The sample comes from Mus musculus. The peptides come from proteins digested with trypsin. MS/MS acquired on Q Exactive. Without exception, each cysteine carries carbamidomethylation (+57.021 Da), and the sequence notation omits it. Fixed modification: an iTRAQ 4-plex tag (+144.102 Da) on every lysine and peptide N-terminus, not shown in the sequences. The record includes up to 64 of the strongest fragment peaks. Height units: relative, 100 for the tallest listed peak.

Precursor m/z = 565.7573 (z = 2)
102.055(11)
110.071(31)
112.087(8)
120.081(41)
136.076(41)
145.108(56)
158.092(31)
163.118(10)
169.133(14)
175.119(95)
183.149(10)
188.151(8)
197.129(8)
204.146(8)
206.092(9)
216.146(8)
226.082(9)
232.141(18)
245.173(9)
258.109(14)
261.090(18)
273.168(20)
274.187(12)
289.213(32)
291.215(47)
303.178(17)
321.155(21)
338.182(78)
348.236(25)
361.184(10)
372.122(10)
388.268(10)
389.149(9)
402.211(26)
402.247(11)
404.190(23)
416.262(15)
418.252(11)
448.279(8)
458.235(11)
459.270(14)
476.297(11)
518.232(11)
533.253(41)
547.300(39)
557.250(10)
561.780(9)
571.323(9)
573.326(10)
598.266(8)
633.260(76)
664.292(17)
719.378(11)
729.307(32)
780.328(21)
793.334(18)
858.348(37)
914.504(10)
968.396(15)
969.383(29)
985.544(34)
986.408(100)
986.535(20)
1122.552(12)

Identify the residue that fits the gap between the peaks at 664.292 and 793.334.
The difference is 129.042, which corresponds to glutamate (E), residue mass 129.043.

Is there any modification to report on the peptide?
None.

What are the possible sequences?
QEMMEYR, 99%

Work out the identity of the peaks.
[(102.055, "imm E"), (112.087, "imm R-NH3"), (136.076, "imm Y"), (145.108, "cleaved tag"), (158.092, "y1-NH3"), (175.119, "y1"), (245.173, "a1"), (273.168, "b1"), (321.155, "y2-NH3"), (338.182, "y2"), (402.211, "b2"), (533.253, "b3"), (557.250, "precursor-NH3^2+"), (598.266, "y4"), (664.292, "b4"), (729.307, "y5"), (793.334, "b5"), (858.348, "y6")]

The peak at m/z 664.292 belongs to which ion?
For m/z 664.292, the assignment is b4: the first 4 residues (QEMM), charge 1+.